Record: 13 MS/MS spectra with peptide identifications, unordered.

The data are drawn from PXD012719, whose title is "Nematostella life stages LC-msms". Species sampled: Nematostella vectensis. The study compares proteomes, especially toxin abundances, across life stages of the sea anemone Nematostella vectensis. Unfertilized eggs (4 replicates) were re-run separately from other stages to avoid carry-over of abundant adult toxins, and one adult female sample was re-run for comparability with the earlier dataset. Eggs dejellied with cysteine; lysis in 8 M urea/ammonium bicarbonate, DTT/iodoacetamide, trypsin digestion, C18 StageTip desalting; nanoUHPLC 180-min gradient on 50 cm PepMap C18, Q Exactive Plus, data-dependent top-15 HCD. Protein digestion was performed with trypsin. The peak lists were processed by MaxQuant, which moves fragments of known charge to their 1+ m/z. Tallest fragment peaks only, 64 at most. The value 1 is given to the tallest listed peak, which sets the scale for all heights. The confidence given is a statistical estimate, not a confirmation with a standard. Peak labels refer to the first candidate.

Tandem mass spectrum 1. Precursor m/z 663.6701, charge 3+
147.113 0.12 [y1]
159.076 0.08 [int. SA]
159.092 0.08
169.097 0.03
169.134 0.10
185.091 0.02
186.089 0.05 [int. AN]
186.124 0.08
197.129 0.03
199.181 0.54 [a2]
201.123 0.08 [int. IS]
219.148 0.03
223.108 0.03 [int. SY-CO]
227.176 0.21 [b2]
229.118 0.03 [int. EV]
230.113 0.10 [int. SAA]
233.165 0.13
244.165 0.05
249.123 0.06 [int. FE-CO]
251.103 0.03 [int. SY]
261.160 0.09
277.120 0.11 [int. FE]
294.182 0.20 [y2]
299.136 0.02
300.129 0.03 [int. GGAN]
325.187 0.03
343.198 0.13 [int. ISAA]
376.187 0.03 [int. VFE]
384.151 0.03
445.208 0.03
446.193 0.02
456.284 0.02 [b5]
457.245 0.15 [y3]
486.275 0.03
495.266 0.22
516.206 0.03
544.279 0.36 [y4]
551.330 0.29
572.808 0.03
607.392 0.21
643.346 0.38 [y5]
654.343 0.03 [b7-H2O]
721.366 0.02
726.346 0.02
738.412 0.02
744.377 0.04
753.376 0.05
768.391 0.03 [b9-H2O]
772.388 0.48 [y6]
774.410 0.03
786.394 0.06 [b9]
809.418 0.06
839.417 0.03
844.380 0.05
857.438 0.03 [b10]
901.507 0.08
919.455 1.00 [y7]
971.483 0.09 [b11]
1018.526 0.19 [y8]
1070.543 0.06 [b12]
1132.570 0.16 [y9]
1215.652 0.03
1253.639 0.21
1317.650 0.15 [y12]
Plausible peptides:
1. IISAASEGGANVFEVSYFK [confident]
Modifications: none | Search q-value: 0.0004 | Source protein: Aspartate--tRNA ligase, cytoplasmic (NEMVEDRAFT_v1g205625, A7S265) | Position in protein: 228-246

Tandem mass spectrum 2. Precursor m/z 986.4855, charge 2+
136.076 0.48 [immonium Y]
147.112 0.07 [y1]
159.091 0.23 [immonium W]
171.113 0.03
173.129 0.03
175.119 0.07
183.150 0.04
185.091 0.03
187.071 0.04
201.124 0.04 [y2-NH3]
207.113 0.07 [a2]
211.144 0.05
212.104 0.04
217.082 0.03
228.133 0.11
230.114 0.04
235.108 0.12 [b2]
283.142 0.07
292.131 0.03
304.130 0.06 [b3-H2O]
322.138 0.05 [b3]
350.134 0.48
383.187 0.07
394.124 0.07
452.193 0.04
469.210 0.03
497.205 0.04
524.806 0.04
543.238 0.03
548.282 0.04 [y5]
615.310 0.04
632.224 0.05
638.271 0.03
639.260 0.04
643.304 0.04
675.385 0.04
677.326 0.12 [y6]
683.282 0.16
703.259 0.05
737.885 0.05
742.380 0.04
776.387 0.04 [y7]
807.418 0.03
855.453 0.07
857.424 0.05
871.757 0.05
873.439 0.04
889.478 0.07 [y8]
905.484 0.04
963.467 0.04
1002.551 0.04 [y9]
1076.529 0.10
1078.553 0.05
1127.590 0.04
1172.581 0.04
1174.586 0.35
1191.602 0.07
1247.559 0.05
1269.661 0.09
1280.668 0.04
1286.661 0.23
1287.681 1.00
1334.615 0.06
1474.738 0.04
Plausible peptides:
1. SFSLEEYNILVEGWSAK [confident]
Modifications: none | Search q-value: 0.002 | Source protein: phosphoethanolamine N-methyltransferase (NEMVEDRAFT_v1g164983, A7S0M9) | Position in protein: 229-245

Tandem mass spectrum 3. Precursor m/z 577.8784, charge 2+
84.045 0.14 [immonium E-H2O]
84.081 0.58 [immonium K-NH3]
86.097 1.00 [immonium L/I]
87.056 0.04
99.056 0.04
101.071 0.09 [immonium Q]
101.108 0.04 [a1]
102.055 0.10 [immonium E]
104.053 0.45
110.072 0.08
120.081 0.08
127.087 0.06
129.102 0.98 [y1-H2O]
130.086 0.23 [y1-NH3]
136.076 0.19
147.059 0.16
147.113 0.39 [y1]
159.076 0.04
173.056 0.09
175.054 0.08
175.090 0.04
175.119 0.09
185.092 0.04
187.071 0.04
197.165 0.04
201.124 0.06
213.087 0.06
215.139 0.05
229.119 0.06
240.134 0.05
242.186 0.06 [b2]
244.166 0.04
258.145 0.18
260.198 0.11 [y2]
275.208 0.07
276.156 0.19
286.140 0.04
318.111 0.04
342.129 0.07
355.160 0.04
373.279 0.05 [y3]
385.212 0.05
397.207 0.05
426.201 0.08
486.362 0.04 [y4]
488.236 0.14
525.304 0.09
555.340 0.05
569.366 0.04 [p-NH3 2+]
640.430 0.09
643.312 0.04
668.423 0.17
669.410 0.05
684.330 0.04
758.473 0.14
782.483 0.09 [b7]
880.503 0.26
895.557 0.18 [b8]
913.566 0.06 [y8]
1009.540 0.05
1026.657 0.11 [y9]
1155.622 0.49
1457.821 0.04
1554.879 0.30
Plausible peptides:
1. KLQEGILLIK [confident]
Modifications: none | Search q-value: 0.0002 | Source protein: Gamma-soluble NSF attachment protein (NEMVEDRAFT_v1g245363, A7SHU4) | Position in protein: 7-16

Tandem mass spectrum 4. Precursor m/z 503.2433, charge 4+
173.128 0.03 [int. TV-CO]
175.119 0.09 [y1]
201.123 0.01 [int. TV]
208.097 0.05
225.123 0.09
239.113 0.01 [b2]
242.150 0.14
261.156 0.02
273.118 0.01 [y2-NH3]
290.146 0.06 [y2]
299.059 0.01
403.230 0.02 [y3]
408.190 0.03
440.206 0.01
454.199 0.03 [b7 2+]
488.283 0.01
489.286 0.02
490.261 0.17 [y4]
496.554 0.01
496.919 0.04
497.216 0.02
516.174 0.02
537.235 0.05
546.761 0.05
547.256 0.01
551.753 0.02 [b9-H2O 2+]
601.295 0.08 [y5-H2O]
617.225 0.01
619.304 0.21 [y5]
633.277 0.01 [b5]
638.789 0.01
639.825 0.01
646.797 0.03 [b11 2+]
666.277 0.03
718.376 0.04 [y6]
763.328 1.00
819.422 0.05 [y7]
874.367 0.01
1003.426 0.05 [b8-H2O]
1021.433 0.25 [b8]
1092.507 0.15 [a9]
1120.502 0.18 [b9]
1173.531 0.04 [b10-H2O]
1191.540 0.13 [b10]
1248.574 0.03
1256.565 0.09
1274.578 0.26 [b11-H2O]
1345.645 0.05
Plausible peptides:
1. HTQEHHHNVATVESLDR [confident]
Modifications: none | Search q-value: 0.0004 | Source protein: UspA domain-containing protein (NEMVEDRAFT_v1g246422, A7SNQ4) | Position in protein: 50-66

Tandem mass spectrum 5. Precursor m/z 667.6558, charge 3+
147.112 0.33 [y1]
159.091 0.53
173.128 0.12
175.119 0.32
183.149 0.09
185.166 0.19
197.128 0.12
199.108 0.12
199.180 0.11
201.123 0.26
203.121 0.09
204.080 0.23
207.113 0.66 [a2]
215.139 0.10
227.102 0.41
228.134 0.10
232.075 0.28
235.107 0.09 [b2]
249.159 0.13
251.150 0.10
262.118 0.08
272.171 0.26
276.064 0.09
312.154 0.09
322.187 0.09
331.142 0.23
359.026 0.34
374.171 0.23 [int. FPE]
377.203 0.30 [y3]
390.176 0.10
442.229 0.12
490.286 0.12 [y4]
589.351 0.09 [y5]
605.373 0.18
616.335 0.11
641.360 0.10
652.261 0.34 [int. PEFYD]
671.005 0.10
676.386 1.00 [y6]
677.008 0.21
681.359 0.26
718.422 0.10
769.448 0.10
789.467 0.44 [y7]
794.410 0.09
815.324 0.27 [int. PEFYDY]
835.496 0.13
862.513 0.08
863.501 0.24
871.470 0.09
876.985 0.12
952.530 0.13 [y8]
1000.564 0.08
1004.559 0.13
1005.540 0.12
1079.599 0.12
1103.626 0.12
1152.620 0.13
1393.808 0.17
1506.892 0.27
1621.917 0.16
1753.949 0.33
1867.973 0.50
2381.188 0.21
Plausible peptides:
1. SFPEFYDYYISVITEK [confident]
Modifications: none | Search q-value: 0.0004

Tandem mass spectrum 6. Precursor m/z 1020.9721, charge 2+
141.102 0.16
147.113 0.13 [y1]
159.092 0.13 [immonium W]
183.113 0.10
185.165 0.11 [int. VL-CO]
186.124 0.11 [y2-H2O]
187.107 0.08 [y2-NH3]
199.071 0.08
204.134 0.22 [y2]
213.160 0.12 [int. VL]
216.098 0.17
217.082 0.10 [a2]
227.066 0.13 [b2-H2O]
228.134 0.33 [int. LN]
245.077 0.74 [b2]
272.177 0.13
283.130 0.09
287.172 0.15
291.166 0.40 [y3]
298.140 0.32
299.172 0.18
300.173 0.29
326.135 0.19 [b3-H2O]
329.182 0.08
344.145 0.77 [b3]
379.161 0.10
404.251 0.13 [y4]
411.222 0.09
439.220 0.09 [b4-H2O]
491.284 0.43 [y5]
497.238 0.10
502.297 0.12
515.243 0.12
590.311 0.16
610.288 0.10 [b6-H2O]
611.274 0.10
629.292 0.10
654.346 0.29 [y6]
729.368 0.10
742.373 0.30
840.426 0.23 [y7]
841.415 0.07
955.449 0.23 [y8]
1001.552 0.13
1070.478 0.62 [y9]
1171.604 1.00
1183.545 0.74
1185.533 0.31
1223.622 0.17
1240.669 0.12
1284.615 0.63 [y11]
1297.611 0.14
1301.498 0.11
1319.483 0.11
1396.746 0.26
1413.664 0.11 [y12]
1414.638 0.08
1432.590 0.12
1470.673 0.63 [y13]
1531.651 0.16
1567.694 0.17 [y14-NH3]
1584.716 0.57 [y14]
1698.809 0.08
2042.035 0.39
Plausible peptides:
1. EDVLNGETIDDWYSLSGK [confident]
Modifications: none | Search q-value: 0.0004 | Source protein: C2 domain-containing protein (NEMVEDRAFT_v1g2545, A7T4P5) | Position in protein: 136-153

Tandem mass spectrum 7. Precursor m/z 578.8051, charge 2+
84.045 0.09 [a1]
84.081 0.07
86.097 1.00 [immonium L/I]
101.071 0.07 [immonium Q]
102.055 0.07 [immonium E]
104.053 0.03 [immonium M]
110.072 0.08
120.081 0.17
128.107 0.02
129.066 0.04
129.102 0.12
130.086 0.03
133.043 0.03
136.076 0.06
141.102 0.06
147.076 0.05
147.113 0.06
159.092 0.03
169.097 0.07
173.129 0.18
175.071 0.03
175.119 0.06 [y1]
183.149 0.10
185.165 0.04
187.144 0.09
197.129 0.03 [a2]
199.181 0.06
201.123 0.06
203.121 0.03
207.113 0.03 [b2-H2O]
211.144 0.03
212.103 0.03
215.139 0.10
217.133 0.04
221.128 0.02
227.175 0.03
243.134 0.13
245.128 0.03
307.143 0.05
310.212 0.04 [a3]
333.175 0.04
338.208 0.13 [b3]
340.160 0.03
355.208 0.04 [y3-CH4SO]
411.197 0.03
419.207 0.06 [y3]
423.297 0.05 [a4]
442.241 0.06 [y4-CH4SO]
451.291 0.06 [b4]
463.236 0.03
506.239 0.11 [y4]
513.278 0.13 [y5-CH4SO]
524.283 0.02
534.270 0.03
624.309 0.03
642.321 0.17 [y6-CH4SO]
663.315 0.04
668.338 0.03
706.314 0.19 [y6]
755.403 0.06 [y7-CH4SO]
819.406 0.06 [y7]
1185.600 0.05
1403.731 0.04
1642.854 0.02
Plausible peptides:
1. [Gln->pyro-Glu]-QLIIEASPM[Oxidation]R [confident]
Modifications: cyclisation to pyroglutamate on the N-terminus and oxidation on M9 | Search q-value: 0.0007 | Source protein: Vitellogenin (NEMVEDRAFT_v1g205229, A7S177) | Position in protein: 1163-1172

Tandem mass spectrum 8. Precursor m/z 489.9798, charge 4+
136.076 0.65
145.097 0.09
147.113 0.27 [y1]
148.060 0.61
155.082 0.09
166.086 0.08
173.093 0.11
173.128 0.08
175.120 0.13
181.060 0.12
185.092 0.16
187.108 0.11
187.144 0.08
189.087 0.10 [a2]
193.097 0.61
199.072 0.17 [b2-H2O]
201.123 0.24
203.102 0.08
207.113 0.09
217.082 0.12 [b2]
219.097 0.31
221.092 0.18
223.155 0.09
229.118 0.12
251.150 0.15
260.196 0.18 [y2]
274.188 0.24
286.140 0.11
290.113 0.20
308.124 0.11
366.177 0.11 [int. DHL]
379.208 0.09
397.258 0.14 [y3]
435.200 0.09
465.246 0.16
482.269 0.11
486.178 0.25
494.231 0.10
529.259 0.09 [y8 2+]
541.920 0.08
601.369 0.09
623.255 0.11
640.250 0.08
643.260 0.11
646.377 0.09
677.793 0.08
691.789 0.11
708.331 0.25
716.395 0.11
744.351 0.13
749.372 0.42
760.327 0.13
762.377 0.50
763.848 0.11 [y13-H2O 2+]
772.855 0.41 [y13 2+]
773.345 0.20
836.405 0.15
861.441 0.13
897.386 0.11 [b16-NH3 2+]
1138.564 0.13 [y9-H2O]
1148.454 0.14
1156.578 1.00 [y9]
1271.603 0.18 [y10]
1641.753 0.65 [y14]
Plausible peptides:
1. ESVPGSEDVREEMDHLK [confident]
Modifications: none | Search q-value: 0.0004

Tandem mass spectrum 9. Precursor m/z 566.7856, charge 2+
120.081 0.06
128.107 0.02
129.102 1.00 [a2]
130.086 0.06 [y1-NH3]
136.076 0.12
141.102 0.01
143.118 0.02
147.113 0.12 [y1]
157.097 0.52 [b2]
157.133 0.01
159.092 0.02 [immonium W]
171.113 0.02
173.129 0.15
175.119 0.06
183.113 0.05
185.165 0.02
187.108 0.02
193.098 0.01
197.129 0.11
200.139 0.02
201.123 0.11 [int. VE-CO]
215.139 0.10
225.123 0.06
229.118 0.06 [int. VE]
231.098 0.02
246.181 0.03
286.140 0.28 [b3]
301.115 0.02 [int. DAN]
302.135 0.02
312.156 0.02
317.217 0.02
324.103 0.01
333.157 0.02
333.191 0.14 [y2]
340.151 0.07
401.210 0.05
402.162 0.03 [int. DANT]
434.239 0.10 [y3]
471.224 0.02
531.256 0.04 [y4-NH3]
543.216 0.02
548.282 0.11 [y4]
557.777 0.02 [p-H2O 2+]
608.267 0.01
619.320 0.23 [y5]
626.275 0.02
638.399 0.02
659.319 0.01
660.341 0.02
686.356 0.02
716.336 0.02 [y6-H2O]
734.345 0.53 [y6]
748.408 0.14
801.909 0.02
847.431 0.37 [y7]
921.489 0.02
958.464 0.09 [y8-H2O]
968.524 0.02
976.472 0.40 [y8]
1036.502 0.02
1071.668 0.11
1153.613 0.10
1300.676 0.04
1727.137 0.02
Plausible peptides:
1. GVELDANTWK [confident]
Modifications: none | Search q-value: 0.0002 | Source protein: Trifunctional purine biosynthetic protein adenosine-3 (NEMVEDRAFT_v1g114087, A7SD96) | Position in protein: 707-716

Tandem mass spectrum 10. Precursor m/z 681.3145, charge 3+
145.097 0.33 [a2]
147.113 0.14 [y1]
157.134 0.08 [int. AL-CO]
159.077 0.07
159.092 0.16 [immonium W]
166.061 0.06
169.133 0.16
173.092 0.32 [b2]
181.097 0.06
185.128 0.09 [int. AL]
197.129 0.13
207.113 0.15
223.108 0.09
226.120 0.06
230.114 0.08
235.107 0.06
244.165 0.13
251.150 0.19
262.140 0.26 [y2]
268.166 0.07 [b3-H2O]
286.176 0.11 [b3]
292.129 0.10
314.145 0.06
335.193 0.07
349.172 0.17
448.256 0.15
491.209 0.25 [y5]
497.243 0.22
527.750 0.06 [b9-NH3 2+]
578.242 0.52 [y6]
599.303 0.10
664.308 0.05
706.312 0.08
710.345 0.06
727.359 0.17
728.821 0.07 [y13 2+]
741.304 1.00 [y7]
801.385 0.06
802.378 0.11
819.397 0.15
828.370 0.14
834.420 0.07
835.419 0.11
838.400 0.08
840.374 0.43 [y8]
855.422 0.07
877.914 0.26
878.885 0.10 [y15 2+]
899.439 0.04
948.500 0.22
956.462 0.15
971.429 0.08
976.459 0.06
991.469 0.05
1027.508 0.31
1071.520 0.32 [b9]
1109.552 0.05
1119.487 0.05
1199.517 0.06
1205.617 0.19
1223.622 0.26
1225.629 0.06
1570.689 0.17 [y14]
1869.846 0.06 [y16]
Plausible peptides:
1. TALWNKENNMVYSGGDDK [confident]
Modifications: none | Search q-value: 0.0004

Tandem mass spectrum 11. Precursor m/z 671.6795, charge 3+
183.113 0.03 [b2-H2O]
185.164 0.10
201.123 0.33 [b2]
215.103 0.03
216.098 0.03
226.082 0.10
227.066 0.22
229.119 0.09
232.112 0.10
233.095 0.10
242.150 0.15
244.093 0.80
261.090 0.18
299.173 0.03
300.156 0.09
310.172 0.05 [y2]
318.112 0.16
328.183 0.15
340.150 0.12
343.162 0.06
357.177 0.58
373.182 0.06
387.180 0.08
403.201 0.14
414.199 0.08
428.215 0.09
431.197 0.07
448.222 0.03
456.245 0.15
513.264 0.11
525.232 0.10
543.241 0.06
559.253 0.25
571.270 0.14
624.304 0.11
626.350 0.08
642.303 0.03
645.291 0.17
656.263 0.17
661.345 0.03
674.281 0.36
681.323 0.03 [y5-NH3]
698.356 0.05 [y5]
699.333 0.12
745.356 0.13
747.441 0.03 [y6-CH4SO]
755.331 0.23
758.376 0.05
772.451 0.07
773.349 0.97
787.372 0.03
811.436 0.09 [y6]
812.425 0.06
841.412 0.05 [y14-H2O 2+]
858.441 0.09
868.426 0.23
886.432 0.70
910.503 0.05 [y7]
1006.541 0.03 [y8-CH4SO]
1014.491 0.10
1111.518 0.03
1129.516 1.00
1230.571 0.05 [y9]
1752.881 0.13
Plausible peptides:
1. VTLADIAVC[Carbamidomethyl]C[Carbamidomethyl]VLQM[Oxidation]LYK [fairly confident]
Modifications: carbamidomethylation on C9, carbamidomethylation on C10 and oxidation on M14 | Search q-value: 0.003 | Source protein: Elongation factor 1-gamma (NEMVEDRAFT_v1g178546, A7RIW1) | Position in protein: 153-169

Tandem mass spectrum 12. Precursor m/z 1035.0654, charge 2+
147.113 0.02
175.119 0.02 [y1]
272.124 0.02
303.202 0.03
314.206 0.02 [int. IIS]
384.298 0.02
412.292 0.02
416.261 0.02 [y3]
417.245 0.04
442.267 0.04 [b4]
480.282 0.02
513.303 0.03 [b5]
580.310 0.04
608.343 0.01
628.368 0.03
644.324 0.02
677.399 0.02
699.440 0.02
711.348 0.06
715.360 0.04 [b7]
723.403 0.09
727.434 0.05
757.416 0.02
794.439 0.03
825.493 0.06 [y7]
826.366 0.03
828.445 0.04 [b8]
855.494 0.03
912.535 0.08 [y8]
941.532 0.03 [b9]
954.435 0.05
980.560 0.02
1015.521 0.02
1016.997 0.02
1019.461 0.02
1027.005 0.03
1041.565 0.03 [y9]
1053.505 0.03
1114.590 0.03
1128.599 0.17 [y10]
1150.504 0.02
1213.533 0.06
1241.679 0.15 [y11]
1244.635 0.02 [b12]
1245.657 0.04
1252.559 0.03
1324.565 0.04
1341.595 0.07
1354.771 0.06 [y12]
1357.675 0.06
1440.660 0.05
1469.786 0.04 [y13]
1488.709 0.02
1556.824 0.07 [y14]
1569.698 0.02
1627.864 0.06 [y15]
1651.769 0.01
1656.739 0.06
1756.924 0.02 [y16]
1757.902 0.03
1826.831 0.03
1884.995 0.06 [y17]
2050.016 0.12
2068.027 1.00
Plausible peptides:
1. ALKEASDIISESPQALQLR [confident]
Modifications: none | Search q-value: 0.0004 | Source protein: Band 7 domain-containing protein (NEMVEDRAFT_v1g98373, A7RZ14) | Position in protein: 205-223

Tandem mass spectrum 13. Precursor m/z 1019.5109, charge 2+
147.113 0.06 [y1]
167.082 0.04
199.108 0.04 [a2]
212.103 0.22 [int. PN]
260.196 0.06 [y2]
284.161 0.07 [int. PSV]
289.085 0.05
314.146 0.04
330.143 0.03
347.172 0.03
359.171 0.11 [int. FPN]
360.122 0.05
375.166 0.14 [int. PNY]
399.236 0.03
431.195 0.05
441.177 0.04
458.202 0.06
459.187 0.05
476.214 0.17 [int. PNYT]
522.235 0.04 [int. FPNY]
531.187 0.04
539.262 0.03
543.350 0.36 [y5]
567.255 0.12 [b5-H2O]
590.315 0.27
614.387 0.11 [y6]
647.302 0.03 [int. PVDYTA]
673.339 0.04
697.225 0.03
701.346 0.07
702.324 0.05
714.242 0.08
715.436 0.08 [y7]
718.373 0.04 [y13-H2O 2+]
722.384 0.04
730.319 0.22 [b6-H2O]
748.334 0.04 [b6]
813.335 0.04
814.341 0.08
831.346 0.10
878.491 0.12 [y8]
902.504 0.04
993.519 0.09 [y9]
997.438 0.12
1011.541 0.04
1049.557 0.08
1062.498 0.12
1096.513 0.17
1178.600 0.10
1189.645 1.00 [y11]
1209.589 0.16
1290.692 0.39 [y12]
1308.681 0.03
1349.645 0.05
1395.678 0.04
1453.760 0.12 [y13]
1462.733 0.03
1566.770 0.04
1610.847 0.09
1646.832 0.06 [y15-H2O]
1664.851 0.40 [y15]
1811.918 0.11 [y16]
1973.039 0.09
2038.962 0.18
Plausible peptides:
1. EPFPNYTPVDYTAPSVLK [confident]
Modifications: none | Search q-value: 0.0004 | Source protein: Nudix hydrolase domain-containing protein (NEMVEDRAFT_v1g136849, A7SXK7) | Position in protein: 30-47